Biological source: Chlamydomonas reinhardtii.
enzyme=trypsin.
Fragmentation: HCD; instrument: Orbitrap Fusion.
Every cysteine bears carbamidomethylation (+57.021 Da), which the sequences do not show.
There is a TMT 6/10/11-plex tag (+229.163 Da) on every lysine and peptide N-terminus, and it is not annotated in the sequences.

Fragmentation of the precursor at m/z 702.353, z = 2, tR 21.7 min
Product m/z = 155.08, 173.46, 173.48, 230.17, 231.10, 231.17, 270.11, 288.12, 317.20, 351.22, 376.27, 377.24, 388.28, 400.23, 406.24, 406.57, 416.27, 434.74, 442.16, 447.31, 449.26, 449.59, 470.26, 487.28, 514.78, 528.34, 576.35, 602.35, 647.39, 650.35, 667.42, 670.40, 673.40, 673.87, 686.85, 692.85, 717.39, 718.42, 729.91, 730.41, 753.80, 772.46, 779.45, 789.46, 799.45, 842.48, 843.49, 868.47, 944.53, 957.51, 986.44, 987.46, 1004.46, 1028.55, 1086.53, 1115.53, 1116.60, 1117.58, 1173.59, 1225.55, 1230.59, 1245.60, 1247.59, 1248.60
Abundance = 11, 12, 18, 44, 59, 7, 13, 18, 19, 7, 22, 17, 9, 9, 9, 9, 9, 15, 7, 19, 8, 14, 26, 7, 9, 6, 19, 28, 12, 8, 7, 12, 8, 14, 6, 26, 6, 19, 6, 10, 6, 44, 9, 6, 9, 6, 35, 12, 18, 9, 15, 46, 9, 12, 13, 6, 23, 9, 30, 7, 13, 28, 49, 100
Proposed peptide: FPQVAATGDGPD
Match probability: 99%
Formula: C59[13C]4H95N14[15N]O21
Monoisotopic mass: 1402.6931 Da
Backbone bonds with an ion: 7 of 11
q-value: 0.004
Source protein: Maltose/maltodextrin-binding periplasmic protein (malE, P0AEX9)
Protein's organism: Escherichia coli
Measured neutral mass: 1402.691 Da
Fragment annotation: 231.10 is y2 +PD | 288.12 is y3 +G | 377.24 is b1 +F | 602.35 is b3 +PQ | 772.46 is b5 +VA | 843.49 is b6 +A | 944.53 is b7 +T | 1116.60 is b9 +GD | 1173.59 is b10 +G | 270.11 is y3-18 | 442.16 is y5-18 | 230.17 is tag ion